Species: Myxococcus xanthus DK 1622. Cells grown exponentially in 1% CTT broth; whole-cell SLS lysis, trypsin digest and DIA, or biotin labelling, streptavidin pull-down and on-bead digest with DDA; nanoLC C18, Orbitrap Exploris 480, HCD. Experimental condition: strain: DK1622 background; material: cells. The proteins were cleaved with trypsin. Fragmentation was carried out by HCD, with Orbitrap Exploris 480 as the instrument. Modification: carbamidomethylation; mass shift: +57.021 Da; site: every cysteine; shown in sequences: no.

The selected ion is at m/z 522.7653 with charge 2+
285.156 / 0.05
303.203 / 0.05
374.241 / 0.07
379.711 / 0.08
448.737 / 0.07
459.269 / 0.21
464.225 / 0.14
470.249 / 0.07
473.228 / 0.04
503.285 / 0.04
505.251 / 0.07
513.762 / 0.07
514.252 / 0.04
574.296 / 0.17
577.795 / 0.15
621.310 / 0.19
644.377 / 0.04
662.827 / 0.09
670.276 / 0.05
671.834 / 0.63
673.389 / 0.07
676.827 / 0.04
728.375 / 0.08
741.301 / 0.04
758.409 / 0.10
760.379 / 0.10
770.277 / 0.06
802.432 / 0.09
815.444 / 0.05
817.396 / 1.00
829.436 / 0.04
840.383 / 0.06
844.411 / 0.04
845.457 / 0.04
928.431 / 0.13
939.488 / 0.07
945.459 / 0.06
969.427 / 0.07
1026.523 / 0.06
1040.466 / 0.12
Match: VQGWDGVQR, 0.99
Modified residues: none | Share of listed intensity explained: 43% | Bond coverage: 5 of 8 | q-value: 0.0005 | Taxon: Myxococcus xanthus
Peak annotations:
459.269	y4
574.296	y5
760.379	y6
817.396	y7
945.459	y8
473.228	y8 2+
285.156	b3
928.431	y8-NH3
464.225	y8-H2O 2+
513.762	p-H2O 2+
514.252	p-NH3 2+